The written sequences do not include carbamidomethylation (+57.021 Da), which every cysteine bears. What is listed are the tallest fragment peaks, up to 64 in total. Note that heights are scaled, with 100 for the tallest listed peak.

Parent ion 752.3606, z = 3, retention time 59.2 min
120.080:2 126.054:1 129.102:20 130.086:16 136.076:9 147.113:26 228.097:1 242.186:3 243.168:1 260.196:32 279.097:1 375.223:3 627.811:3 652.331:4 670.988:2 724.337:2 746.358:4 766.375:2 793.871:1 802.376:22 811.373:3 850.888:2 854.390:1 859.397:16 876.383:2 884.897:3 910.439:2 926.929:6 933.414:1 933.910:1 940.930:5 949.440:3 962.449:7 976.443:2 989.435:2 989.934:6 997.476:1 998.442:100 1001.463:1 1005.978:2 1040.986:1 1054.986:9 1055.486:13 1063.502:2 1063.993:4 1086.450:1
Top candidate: (+42.01)-ANPNRESVSTRFSDNYDLK
Confidence in the match: 99%
Alternatives: -
Elemental formula: C95H147N29O35
Calculated mass: 2254.0614 Da
Error: -0.7 ppm
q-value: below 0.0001
Measured neutral mass: 2254.060 Da
Peak labels: 120.080 Imm-F, 129.102 y1-H2O, 130.086 y1-NH3, 136.076 Imm-Y, 147.113 y1, 228.097 b2, 242.186 y2-H2O, 243.168 y2-NH3, 260.196 y2, 279.097 internal YD, 375.223 y3, 627.811 b11++, 652.331 y5, 724.337 b6, 746.358 precursor-H2O+++, 766.375 y13++, 793.871 b14-NH3++, 802.376 b14++, 811.373 b7, 850.888 b15-NH3++, 854.390 y7, 859.397 b15++, 910.439 b8, 940.930 b16++, 989.435 b17-H2O++, 989.934 b17-NH3++, 997.476 b9, 998.442 b17++, 1001.463 y8, 1005.978 y17-NH3++, 1054.986 b18++, 1055.486 b18++ 13C

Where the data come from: Sampled organism(s): Trichoplusia ni. Digestion was done with trypsin. Mass spectrometer: Orbitrap Exploris 480. Fragmentation method: HCD.